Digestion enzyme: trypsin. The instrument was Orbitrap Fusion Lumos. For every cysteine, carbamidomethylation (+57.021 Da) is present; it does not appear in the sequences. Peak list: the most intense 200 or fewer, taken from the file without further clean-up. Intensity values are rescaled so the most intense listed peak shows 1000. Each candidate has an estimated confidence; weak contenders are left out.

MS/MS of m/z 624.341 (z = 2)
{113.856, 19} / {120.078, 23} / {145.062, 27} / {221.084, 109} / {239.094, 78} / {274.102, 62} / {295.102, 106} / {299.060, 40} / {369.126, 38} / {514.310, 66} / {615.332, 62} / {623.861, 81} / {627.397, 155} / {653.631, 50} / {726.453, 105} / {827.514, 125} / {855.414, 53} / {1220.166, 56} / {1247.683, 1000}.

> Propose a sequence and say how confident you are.
SGEFTVLNRPK, 0.99

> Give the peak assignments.
1247.68: prec
627.40: y5
827.51: y7
726.45: y6
514.31: y4
615.33: prec-H2O(2+)
274.10: b3
145.06: b2
120.08: imm. F

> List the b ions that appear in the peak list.
b2 and b3.